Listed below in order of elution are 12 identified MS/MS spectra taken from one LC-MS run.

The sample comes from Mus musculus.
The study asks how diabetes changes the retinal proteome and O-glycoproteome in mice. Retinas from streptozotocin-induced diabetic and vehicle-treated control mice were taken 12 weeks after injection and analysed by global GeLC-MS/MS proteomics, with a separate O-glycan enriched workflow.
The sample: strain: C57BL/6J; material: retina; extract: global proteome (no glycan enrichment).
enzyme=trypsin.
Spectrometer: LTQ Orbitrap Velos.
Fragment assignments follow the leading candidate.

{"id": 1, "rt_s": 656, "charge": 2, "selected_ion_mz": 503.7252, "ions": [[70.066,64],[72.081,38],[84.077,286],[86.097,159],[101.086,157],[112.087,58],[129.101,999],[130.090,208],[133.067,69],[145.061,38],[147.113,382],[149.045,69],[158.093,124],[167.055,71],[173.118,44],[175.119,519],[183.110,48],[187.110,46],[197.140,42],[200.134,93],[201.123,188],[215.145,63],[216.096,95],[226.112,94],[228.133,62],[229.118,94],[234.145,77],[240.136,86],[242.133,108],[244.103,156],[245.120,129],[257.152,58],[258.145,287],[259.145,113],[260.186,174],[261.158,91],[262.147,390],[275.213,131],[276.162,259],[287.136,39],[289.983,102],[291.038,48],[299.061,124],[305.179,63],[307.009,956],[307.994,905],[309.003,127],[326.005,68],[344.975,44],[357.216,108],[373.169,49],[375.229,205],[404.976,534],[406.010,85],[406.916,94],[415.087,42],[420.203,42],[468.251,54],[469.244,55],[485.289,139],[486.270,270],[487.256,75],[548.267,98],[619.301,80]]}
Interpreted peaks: {"147.113": "y1+", "234.145": "y2+", "305.179": "y3+", "548.267": "y6+", "619.301": "y7+", "145.061": "b2+", "129.101": "y1-H2O+"}
Interpretation: GSDQAGADASK
Est. probability: 90%

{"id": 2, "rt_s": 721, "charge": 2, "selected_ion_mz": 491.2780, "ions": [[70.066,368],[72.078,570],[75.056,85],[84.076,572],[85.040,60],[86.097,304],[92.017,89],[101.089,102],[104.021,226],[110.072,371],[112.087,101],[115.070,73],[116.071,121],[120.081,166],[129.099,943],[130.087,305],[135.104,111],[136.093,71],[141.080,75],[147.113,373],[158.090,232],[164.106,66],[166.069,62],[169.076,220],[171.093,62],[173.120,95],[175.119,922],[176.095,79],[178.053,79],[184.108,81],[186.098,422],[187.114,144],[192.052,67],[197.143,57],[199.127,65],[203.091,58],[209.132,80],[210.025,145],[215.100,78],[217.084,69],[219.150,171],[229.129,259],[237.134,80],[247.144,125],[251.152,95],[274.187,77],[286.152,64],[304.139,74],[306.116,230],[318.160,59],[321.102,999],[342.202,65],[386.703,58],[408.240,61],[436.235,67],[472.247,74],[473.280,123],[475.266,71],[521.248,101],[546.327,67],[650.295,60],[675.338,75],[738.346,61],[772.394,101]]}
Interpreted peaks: {"147.113": "y1+", "546.327": "y5+", "342.202": "y6++", "436.235": "b4+", "130.087": "y1-NH3+", "158.090": "a2+", "86.097": "imm L/I", "110.072": "imm H"}
Interpretation: GQLHVDGKK
Est. probability: 90%

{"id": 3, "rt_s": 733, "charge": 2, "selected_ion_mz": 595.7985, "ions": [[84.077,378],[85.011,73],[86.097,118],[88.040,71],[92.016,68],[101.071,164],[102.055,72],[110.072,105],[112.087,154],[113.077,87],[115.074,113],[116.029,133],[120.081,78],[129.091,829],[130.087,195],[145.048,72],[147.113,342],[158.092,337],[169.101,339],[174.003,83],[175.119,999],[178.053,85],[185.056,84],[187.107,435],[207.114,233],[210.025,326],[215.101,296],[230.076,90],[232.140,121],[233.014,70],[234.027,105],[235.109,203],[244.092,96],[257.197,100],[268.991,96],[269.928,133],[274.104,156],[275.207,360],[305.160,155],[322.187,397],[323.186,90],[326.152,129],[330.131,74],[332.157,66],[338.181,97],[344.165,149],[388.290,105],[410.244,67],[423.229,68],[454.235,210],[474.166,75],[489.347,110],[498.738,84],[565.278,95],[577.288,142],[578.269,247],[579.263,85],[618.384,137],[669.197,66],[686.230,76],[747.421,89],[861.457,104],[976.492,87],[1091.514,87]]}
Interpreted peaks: {"147.113": "y1+", "275.207": "y2+", "388.290": "y3+", "618.384": "y5+", "747.421": "y6+", "861.457": "y7+", "976.492": "y8+", "1091.514": "y9+", "215.101": "b2+", "330.131": "b3+", "130.087": "y1-NH3+", "257.197": "y2-H2O+", "187.107": "a2+", "86.097": "imm L/I", "88.040": "imm D", "102.055": "imm E"}
Interpretation: VDDNEETIKK
Est. probability: 99%

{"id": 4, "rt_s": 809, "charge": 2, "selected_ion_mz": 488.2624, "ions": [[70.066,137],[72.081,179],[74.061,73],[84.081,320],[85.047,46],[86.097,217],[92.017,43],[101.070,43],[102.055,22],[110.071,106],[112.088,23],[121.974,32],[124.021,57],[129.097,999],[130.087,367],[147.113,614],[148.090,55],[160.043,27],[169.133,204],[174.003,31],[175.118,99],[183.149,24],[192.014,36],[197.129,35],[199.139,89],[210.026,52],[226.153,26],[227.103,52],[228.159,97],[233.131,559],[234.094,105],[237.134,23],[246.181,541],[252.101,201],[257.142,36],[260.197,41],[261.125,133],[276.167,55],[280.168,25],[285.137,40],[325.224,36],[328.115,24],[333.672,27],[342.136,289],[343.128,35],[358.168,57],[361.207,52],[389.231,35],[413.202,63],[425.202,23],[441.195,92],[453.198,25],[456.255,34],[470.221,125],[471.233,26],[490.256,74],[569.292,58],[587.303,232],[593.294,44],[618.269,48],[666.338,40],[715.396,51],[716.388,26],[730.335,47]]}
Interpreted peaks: {"147.113": "y1+", "246.181": "y2+", "361.207": "y3+", "490.256": "y4+", "587.303": "y5+", "715.396": "y6+", "261.125": "b2+", "730.335": "b6+", "130.087": "y1-NH3+", "569.292": "y5-H2O+", "197.129": "b2-CH4SO+", "325.224": "b3-CH4SO+", "233.131": "a2+", "226.153": "internal KP", "227.103": "internal PE", "441.195": "internal PEDV", "470.221": "internal KPED", "70.066": "imm P", "72.081": "imm V", "84.081": "imm K-NH3", "86.097": "imm L/I", "102.055": "imm E"}
Interpretation: M(+15.99)IKPEDVK
Est. probability: 99%

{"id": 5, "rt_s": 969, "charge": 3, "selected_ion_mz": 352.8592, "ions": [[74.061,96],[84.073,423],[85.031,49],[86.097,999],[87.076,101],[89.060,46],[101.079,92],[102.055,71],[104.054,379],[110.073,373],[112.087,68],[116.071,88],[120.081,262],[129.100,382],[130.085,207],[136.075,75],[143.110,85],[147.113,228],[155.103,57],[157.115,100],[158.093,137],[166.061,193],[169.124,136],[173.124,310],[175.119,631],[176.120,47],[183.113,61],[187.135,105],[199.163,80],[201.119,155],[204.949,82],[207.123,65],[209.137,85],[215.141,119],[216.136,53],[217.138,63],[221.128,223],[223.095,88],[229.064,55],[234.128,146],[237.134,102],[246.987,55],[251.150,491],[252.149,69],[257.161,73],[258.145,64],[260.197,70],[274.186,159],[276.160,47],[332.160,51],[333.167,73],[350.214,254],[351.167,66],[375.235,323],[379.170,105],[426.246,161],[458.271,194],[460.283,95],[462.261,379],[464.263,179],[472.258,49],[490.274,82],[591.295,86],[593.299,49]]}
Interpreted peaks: {"175.119": "y1+", "274.186": "y2+", "375.235": "y3+", "462.261": "y4+", "593.299": "y5+", "251.150": "b2+", "350.214": "b3+", "464.263": "b4+", "158.093": "y1-NH3+", "257.161": "y2-NH3+", "209.137": "internal HV-CO", "237.134": "internal HV", "74.061": "imm T", "86.097": "imm L/I", "104.054": "imm M", "110.073": "imm H", "112.087": "imm R-NH3"}
Interpretation: IHVNMSTVR
Est. probability: 99%

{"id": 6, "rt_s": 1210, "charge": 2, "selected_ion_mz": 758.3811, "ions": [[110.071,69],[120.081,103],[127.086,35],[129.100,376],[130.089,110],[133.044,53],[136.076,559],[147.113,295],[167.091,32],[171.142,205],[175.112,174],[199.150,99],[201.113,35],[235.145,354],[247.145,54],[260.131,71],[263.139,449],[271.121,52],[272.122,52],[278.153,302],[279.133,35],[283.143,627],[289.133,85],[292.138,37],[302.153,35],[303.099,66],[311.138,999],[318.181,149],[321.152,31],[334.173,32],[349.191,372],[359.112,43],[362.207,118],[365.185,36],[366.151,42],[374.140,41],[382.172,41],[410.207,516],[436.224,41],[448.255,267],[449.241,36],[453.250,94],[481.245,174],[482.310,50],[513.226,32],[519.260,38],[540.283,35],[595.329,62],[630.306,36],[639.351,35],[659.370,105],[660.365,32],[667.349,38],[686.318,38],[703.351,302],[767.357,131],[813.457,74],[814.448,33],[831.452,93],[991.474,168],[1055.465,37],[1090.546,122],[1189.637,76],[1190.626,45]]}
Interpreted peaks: {"436.224": "y3+", "767.357": "y6+", "1055.465": "y8+", "263.139": "b2+", "362.207": "b3+", "703.351": "y6-CH4SO+", "831.452": "y7-CH4SO+", "991.474": "y8-CH4SO+", "1090.546": "y9-CH4SO+", "235.145": "a2+", "120.081": "imm F", "133.044": "imm C(cam)", "136.076": "imm Y"}
Interpretation: YVVVC(+57.02)KPM(+15.99)SNFR
Est. probability: 90%

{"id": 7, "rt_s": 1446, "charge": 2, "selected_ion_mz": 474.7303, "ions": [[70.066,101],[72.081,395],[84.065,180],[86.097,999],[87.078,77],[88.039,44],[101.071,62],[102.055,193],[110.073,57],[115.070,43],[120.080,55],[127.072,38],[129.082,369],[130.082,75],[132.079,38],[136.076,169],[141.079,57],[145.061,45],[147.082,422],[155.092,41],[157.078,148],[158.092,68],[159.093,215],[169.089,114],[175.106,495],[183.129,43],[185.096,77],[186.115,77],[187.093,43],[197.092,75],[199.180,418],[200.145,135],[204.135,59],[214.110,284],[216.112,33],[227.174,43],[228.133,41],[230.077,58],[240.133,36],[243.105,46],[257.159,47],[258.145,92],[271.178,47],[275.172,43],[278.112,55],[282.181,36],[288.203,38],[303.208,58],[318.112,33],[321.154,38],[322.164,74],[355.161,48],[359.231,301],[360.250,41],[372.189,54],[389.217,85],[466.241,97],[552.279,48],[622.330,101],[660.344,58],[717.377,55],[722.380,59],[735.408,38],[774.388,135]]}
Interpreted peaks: {"288.203": "y2+", "660.344": "y5+", "717.377": "y6+", "774.388": "y7+", "158.092": "y1-NH3+", "271.178": "y2-NH3+", "322.164": "y5-NH3++", "86.097": "imm L/I", "88.039": "imm D", "159.093": "imm W"}
Interpretation: SSGGWDALR
Est. probability: 99%

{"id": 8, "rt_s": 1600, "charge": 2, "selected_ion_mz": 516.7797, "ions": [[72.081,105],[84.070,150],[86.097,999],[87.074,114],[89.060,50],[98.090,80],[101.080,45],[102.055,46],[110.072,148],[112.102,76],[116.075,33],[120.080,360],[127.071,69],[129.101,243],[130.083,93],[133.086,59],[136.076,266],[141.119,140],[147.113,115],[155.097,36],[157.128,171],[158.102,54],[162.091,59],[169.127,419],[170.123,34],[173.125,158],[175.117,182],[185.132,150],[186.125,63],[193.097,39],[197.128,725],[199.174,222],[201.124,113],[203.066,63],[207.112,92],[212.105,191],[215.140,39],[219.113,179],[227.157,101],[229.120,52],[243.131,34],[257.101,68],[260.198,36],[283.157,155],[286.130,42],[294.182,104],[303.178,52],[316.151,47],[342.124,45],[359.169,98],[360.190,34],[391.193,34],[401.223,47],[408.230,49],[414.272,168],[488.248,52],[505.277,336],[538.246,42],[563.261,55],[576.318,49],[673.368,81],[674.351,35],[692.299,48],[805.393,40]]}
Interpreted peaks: {"175.117": "y1+", "576.318": "y5+", "673.368": "y6+", "186.125": "b2+", "360.190": "b4+", "229.120": "b5++"}
Interpretation: KGSSPGRSTR
Est. probability: 90%

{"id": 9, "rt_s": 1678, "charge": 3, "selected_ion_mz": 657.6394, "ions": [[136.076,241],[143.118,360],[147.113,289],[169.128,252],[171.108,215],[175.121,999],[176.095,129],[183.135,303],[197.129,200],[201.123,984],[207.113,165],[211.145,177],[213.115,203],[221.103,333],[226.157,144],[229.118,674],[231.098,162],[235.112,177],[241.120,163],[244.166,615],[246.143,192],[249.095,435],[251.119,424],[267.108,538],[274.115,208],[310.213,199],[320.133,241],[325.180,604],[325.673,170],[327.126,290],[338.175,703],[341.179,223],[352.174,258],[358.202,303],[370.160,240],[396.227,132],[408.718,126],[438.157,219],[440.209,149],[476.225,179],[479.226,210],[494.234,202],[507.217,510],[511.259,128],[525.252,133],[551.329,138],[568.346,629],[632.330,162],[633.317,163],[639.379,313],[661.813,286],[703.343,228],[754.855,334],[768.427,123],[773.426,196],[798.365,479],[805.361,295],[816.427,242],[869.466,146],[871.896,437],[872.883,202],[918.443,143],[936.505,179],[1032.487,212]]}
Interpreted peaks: {"175.121": "y1+", "494.234": "y4+", "325.673": "y5++", "525.252": "y9++", "661.813": "y11++", "754.855": "y13++", "798.365": "y14++", "871.896": "y15++", "229.118": "b2+", "476.225": "y4-H2O+", "632.330": "y5-H2O+", "633.317": "y5-NH3+", "805.361": "y7-NH3+", "918.443": "y8-NH3+", "1032.487": "y9-NH3+", "201.123": "a2+"}
Interpretation: VEFSGEC(+57.02)LNLGDRGFDR
Est. probability: 99%

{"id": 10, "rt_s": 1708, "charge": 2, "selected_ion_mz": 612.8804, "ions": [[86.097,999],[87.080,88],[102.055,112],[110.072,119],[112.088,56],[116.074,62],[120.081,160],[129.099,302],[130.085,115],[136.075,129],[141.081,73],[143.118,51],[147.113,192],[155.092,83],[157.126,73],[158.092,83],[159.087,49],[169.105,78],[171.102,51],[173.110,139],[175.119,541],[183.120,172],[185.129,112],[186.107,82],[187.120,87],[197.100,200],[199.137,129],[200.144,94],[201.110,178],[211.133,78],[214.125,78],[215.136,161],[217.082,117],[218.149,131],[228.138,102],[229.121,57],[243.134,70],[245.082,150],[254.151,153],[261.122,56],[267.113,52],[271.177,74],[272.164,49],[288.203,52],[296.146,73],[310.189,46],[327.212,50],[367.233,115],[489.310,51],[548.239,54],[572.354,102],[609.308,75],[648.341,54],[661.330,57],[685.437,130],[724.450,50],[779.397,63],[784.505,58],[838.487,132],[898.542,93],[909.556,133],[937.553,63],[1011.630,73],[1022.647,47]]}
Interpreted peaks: {"175.119": "y1+", "288.203": "y2+", "572.354": "y5+", "685.437": "y6+", "784.505": "y7+", "898.542": "y8+", "1011.630": "y9+", "327.212": "b3+", "724.450": "b7+", "838.487": "b8+", "937.553": "b9+", "158.092": "y1-NH3+", "271.177": "y2-NH3+", "197.100": "b2-NH3+", "310.189": "b3-NH3+", "909.556": "a9+", "86.097": "imm L/I", "112.088": "imm R-NH3"}
Interpretation: GRLNVLANVIR
Est. probability: 99%

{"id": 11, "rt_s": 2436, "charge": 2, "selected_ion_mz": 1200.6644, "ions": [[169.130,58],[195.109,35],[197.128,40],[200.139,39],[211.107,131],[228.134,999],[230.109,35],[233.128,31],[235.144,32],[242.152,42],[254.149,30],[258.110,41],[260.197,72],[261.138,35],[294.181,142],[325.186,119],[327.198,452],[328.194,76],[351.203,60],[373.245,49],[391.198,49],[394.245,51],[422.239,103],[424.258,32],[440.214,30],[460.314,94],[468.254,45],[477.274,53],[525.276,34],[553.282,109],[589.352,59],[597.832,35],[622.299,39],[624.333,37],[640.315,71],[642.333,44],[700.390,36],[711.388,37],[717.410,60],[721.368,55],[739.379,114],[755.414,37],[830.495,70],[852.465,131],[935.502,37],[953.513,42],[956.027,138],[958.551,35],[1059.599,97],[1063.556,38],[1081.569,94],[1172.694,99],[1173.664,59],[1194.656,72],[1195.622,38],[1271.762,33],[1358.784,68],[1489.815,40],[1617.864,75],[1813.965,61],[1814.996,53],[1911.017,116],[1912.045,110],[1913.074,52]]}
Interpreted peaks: {"260.197": "y2+", "460.314": "y4+", "589.352": "y5+", "717.410": "y6+", "830.495": "y7+", "958.551": "y8+", "1059.599": "y9+", "1172.694": "y10+", "1271.762": "y11+", "1358.784": "y12+", "1489.815": "y13+", "1617.864": "y15+", "956.027": "y18++", "228.134": "b2+", "327.198": "b3+", "700.390": "y6-NH3+", "211.107": "b2-NH3+", "200.139": "a2+", "197.128": "internal PV", "254.149": "internal PVG", "258.110": "internal QE", "294.181": "internal PPV", "325.186": "internal PVGA", "351.203": "internal PPVG", "391.198": "internal QVY", "422.239": "internal PPVGA"}
Interpretation: VQVYPPVGAMSVLTQLQESLLK
Est. probability: 99%

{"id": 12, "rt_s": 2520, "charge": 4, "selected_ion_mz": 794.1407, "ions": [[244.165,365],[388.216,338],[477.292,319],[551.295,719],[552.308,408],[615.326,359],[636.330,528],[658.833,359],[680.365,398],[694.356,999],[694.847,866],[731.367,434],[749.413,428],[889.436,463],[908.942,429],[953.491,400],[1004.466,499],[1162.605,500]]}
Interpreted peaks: {"244.165": "y2+", "388.216": "y4+", "636.330": "y6+", "749.413": "y7+", "953.491": "y9+", "551.295": "b9++", "615.326": "b10++", "658.833": "b11++", "694.356": "b12++", "908.942": "b16-H2O++"}
Interpretation: RYRLPSNVDQSALSC(+57.02)SLSADGM(+15.99)LTFSGPK
Est. probability: 90%